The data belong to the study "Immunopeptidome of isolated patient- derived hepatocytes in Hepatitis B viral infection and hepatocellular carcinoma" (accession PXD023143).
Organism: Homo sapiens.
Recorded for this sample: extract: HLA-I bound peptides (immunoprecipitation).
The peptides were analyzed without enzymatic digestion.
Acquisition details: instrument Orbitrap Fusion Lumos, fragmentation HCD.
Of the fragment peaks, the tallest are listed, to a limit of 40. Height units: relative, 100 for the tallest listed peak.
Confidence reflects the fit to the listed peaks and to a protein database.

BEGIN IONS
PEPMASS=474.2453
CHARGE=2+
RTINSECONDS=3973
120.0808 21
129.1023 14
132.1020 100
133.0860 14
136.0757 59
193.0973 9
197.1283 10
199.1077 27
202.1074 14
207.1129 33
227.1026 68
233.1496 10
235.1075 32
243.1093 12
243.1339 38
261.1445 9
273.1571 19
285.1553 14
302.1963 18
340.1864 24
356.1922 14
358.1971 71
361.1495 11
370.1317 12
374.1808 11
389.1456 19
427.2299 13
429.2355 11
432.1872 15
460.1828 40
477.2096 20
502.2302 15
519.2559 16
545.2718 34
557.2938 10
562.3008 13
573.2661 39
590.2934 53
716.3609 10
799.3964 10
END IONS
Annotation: 132.1020 is y1; 261.1445 is y2; 358.1971 is y3; 429.2355 is y4; 235.1075 is b2; 519.2559 is b5; 590.2934 is b6; 243.1339 is y2-H2O; 340.1864 is y3-H2O; 502.2302 is b5-NH3; 573.2661 is b6-NH3; 207.1129 is a2; 562.3008 is a6; 199.1077 is int(PE-CO); 227.1026 is int(PE); 243.1093 is int(GNA); 285.1553 is int(IGN); 356.1922 is int(AIGN); 136.0757 is immonium Y
Best hit: YAIGNAPEL
ID confidence: almost certain, 98%
Theoretical neutral mass: 946.4760 Da
Mass error: +0.1 ppm
Share of listed intensity explained: 66%
Bond coverage: 5 of 8
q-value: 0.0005
From protein: Ubiquitin carboxyl-terminal hydrolase BAP1 (BAP1, Q92560)
Species: Homo sapiens
Measured neutral mass: 946.476 Da
Residues whose order the peaks leave open: Y1-A2, I3-N5